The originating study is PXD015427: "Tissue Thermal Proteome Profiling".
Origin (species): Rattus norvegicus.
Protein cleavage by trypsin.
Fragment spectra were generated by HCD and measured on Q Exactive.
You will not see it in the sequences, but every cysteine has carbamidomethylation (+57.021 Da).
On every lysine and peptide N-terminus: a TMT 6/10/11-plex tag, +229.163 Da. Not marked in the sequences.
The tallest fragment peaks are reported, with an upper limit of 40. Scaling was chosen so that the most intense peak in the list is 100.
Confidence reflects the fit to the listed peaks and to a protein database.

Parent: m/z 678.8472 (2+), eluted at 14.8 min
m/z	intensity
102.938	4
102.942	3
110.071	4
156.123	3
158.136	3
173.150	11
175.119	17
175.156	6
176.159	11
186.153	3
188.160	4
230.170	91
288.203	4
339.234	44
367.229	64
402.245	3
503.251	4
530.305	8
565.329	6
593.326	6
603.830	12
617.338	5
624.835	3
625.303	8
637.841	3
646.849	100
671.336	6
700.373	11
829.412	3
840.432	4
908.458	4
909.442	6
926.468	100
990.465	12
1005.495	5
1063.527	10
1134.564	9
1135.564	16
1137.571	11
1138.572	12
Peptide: HPEM[Oxidation]SQNLR
Confidence in the match: almost certain, 99%
Backbone bonds with an ion: 7 of 8 | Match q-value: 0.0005 | Protein: CMRF35-like molecule 8 (Cd300a, A2TGX5) | Protein positions: 212-220 | Observed mass: 1355.680 Da
Assigned peaks: p-CH4SO(2+) 646.849 | y8-CH4SO 926.468 | cleaved tag 230.170 | b1 367.229 | a1 339.234 | y1 175.119 | y8 990.465 | y6-CH4SO 700.373 | y4 530.305 | a3 565.329 | b3 593.326 | y5 617.338 | b7-CH4SO 1005.495 | H immonium 110.071 | y2 288.203 | y7-CH4SO 829.412 | y3 402.245